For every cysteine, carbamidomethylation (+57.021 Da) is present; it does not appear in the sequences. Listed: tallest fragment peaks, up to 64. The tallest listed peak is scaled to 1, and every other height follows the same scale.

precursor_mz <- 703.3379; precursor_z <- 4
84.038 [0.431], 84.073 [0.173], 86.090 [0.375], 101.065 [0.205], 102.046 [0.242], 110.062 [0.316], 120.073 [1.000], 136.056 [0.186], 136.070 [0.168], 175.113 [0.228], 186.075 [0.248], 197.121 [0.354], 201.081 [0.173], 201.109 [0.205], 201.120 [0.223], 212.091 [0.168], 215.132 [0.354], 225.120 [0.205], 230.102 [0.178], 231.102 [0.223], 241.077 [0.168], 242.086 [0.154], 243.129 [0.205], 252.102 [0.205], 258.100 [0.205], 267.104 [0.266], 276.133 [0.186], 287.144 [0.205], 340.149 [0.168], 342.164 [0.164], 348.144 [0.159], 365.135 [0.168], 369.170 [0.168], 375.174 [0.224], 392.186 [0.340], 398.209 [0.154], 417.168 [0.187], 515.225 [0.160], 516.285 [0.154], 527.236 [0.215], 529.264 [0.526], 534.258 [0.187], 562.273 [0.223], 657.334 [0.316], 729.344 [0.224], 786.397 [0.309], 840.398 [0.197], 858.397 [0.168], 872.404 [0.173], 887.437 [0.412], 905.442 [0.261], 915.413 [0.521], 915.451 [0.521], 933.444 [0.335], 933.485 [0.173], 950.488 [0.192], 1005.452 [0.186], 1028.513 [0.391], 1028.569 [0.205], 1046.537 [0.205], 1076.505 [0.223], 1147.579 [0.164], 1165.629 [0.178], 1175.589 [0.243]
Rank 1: ELEFREELFQEVGQAFEAEHNMK
Certainty: toss-up
Precursor neutral mass: 2809.322 Da
Fragment matches: 225.120 [b2-H2O]; 375.174 [y3-NH3]; 529.264 [y4]; 657.334 [b5-H2O]; 729.344 [y6]; 905.442 [a7]; 915.413 [b7-H2O]; 933.444 [b7]; 1005.452 [y8]; 1028.513 [b8-H2O]; 1175.589 [b9-H2O]

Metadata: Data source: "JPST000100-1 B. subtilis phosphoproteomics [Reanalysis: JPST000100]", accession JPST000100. Organism: Bacillus subtilis. Digestion protease: trypsin. The instrument was TripleTOF 5600.